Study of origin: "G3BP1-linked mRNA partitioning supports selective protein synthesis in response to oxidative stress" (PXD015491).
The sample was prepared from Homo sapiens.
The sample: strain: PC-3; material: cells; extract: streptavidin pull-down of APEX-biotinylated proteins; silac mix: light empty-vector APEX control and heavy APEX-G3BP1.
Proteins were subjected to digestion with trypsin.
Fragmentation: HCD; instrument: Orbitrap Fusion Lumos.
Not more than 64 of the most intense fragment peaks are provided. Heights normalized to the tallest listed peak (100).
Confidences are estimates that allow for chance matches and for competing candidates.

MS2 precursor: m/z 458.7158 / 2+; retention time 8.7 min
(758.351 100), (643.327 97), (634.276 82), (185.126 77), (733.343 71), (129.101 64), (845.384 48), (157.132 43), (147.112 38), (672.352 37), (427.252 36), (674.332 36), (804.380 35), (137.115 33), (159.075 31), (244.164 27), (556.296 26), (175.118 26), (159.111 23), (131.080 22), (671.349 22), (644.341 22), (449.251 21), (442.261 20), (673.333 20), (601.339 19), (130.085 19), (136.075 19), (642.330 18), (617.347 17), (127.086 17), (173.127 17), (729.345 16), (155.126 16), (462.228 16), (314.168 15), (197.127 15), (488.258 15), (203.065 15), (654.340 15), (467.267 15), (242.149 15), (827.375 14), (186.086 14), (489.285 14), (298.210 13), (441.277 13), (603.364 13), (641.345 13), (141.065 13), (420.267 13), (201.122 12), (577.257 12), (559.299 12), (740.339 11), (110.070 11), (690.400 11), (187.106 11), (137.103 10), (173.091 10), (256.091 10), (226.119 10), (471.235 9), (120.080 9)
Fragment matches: 185.13 -> y1, 314.17 -> y2, 427.25 -> y3, 556.30 -> y4, 643.33 -> y5, 758.35 -> y6, 845.38 -> y7, 159.08 -> b2, 740.34 -> y6-H2O, 827.38 -> y7-H2O, 141.07 -> b2-H2O, 256.09 -> b3-H2O, 131.08 -> a2
Best hit: ASDSELER[Label:13C(6)15N(4)], probability 99%
Chemical formula: C29[13C]6H59N7[15N]4O17 | Bond coverage: 7 of 7 | Taxon: Homo sapiens | Precursor neutral mass: 915.417 Da | Order not fixed by the main ion series: none